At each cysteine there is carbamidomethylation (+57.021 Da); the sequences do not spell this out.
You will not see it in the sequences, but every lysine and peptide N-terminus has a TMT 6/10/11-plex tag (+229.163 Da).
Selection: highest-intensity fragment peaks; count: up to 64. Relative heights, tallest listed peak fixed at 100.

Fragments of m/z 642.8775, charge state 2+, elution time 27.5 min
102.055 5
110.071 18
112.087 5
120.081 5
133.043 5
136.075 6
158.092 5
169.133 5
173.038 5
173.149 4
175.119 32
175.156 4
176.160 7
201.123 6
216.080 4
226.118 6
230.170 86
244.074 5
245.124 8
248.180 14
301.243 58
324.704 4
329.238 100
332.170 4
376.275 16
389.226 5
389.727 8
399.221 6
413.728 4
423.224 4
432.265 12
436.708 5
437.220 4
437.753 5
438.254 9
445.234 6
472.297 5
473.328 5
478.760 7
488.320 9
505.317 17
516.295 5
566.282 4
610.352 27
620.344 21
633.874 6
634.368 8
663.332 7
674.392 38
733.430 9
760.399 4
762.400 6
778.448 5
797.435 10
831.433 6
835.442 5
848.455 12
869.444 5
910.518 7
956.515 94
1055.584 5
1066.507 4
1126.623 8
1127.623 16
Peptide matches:
1) VPQNELLSR, probability 0.98
Elemental formula: C53[13C]4H98N15[15N]O17
Calculated mass: 1283.7400 Da
Share of listed intensity explained: 54%
Backbone bonds with an ion: 4 of 8
Precursor neutral mass: 1283.740 Da
Residues whose order the peaks leave open: P2-E5, L7-S8
What each peak is: E immonium = 102.055, R-NH3 immonium = 112.087, y1-NH3 = 158.092, y1 = 175.119, internal LS = 201.123, internal PQ = 226.118, whole tag = 230.170, y2-NH3 = 245.124, a1 = 301.243, b1 = 329.238, y8^2 = 478.760, y4 = 488.320, p-H2O^2 = 633.874, p-NH3^2 = 634.368, b5 = 797.435, b6 = 910.518, y8 = 956.515

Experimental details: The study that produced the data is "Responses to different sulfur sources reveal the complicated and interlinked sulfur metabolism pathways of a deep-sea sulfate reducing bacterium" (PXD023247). Sample organism: Oceanidesulfovibrio marinus. Recorded for this sample: run type: fraction series; strain: CS1; material: cells. Digested with trypsin. Fragmentation: HCD; instrument: Q Exactive Plus.